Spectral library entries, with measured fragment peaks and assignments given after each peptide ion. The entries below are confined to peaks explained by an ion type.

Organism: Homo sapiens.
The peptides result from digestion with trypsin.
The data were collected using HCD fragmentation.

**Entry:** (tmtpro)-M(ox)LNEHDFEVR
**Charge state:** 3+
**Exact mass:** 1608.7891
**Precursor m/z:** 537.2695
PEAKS
110.071;100% "immonium H"
112.087;4% "immonium R-NH3"
120.081;5% "immonium F"
158.092;6% "y1-NH3"
175.119;27% "y1"
257.160;3% "y2-NH3"
274.187;21% "y2"
305.215;16% "intact tag"
401.695;4% "y6(2+)"
452.251;8% "b1"
501.336;5% "b2-CH4SO"
550.298;16% "y4"
615.379;7% "b3-CH4SO"
665.324;20% "y5"
744.423;8% "b4-CH4SO"
802.379;7% "y6"
931.428;4% "y7"
Assignment confidence: 0.99

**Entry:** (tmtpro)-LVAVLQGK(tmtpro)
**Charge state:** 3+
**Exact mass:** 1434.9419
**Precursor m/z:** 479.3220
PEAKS
186.087;1% "int(QG)"
226.164;7% "y1(2+)"
242.149;6% "int(LQ)"
254.675;6% "y2(2+)"
305.215;10% "intact tag"
310.193;4% "y3-NH3(2+)"
318.704;1% "y3(2+)"
390.305;8% "a1"
418.299;27% "b1"
451.321;14% "y1"
489.373;3% "a2"
508.342;53% "y2"
517.368;40% "b2"
560.410;4% "a3"
588.404;100% "b3"
619.374;20% "y3-NH3"
636.400;17% "y3"
659.478;7% "a4"
687.473;55% "b4"
749.486;4% "y4"
800.560;4% "b5"
Assignment confidence: 0.99

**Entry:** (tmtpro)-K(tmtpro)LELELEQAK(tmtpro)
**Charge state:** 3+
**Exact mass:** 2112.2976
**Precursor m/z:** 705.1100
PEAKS
305.216;30% "intact tag"
369.265;13% "b1(2+)"
425.806;10% "b2(2+)"
451.322;81% "y1"
490.328;48% "b3(2+)"
522.359;64% "y2"
546.870;27% "b4(2+)"
611.391;100% "b5(2+)"
633.391;19% "y3-NH3"
650.418;38% "y3"
667.933;32% "b6(2+)"
732.456;49% "b7(2+)"
737.521;11% "b1"
761.447;9% "y4-H2O"
779.460;38% "y4"
796.480;18% "b8(2+)"
832.002;11% "b9(2+)"
892.544;33% "y5"
1021.582;17% "y6"
1134.672;13% "y7"
1221.776;16% "b5"
1263.710;9% "y8"
1376.793;11% "y9"
1463.904;10% "b7"
Assignment confidence: 0.99